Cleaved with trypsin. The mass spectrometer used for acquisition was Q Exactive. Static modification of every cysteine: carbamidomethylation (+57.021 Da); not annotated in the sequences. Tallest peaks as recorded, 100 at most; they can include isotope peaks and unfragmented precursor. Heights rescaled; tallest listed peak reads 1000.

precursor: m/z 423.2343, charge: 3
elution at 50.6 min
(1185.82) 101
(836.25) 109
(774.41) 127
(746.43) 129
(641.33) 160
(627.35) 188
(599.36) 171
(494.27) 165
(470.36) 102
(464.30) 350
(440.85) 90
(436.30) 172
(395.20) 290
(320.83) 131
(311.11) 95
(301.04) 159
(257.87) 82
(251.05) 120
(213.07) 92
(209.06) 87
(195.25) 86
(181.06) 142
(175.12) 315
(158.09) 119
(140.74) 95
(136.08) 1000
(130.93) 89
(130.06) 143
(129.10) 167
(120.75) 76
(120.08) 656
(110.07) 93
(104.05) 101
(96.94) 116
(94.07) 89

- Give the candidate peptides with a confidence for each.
  RPPLYFVGYR
Match probability: 0.99

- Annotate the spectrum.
  175.12 y1+, 395.20 y3+, 494.27 y4+, 641.33 y5+, 464.30 b4+, 627.35 b5+, 158.09 y1-NH3+, 436.30 a4+, 599.36 a5+, 120.08 immonium F, 136.08 immonium Y

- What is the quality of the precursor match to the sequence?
  m/z (calc) = 423.2364; error = -4.9 ppm.

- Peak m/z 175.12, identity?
  The ion y1+ accounts for m/z 175.12: the last residue (R), charge 1+.